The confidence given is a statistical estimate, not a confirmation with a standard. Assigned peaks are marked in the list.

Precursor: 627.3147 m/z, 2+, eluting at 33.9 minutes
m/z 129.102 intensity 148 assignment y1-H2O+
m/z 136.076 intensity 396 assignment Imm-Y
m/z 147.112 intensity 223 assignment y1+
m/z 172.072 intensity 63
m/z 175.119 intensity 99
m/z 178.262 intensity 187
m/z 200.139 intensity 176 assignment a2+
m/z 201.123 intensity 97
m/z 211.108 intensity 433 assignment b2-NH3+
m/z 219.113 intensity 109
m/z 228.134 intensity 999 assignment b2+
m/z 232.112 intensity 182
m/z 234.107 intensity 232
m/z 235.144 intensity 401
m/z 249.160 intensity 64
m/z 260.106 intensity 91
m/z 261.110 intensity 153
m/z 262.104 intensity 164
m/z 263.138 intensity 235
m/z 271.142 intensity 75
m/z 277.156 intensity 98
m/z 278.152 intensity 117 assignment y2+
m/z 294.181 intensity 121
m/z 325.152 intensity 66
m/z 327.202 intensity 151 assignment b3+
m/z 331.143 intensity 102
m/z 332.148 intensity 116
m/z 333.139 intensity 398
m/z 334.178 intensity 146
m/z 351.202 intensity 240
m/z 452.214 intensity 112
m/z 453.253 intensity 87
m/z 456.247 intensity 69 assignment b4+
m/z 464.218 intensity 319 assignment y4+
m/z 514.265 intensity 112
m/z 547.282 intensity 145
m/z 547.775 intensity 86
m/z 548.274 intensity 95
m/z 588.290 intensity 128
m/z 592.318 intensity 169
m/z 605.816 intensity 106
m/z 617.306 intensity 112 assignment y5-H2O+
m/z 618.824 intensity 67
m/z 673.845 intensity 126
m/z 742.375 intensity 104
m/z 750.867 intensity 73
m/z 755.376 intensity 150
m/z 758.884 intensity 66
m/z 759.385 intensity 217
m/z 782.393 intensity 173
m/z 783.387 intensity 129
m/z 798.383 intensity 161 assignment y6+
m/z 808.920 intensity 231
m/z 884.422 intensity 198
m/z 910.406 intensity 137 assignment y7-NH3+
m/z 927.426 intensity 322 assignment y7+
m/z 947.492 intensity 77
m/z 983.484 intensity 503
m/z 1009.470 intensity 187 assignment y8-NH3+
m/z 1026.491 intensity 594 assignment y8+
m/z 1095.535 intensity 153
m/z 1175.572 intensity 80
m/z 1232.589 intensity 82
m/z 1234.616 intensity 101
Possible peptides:
#1 VQVEYK(carb)GEMK, probability 85%
Molecular formula: C54H88N14O18S; Calculated mass: 1252.6122 Da; Precursor error: +2.1 ppm; Explained intensity: 39%; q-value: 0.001; Observed mass: 1252.615 Da; Order not fixed by the main ion series: V1-Q2, Y5-K6, G7-E8

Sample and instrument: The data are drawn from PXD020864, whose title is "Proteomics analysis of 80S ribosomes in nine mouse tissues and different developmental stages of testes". Sample source (organism): Mus musculus. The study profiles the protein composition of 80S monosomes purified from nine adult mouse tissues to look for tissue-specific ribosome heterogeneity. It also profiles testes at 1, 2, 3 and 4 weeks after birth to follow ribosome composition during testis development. Sample conditions: material: testis; time: adult; extract: 80S ribosome (monosome) proteins. The digesting enzyme was trypsin. Which instrument and fragmentation? Orbitrap Fusion Lumos and HCD.